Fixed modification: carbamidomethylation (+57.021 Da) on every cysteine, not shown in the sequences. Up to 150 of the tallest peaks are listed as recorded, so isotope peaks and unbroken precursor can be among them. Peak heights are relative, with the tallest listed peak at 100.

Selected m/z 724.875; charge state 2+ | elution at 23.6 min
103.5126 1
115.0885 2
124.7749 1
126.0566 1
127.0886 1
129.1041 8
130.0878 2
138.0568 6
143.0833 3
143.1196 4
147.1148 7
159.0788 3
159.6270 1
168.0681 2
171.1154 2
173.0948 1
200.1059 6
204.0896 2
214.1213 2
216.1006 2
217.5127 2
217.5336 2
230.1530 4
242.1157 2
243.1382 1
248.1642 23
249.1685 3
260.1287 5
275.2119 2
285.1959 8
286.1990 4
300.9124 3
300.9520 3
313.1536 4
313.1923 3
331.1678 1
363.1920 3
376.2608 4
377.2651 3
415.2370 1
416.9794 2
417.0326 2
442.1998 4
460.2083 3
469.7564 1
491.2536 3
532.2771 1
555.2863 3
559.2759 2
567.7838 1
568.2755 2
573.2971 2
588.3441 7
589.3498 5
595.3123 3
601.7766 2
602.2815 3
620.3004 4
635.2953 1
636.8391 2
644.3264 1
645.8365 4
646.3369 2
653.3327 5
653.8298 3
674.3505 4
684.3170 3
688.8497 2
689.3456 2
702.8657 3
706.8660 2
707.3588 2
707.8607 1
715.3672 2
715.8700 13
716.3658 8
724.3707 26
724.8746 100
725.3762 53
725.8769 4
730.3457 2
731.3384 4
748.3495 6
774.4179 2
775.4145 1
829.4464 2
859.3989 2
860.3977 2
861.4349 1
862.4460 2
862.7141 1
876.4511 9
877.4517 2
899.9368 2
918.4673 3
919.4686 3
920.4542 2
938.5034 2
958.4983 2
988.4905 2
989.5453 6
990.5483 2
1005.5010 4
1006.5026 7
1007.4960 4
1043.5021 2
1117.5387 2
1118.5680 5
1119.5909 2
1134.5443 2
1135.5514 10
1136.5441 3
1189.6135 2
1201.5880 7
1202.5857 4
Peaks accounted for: y1+ (147.11) | y2+ (248.16) | y3+ (363.19) | y4+ (491.25) | y5+ (620.30) | y6+ (748.35) | y7+ (876.45) | y8+ (989.55) | y9+ (1118.57) | y10+ (1189.61) | y10++ (595.31) | y11++ (645.84) | y12++ (674.35) | b2+ (159.08) | b3+ (260.13) | b4+ (331.17) | b5+ (460.21) | b6+ (573.30) | b8+ (829.45) | b8++ (415.24) | b9+ (958.50) | b11+ (1201.59) | y1-H2O+ (129.10) | y1-NH3+ (130.09) | y2-H2O+ (230.15) | y5-H2O+ (602.28) | y6-H2O+ (730.35) | y6-NH3+ (731.34) | y11-H2O++ (636.84) | b3-H2O+ (242.12) | b4-H2O+ (313.15) | b5-H2O+ (442.20) | b6-H2O+ (555.29) | prec-H2O++ (715.87) | prec++ (724.87) | internal TA (173.09) | internal EL (243.14) | y2+ 13C (249.17) | y11++ 13C (646.34) | prec-H2O++ 13C (716.37) | prec++ 13C (725.38) | prec++ 13C2 (725.88) | y7+ 13C (877.45) | y8+ 13C (990.55) | b11+ 13C (1202.59)
Putative peptide: TGTAELKQEQDTK, 0.99
Modified residues: none
Theoretical neutral mass: 1447.7155 Da
Matched intensity: 62%
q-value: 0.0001
From protein: Penicillin-binding transpeptidase domain-containing protein (RAK27_00965, A0AAW9JLF4)
Residues: 618-630
Taxon: Carnobacterium maltaromaticum
Observed mass: 1447.735 Da

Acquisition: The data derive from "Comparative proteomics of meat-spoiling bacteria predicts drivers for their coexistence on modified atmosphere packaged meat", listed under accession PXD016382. Experimental condition: material: bacterial cells; medium: meat simulation medium; time: exponential growth phase. Protease used: trypsin. Mass spectrometer Q Exactive HF-X, fragmentation HCD.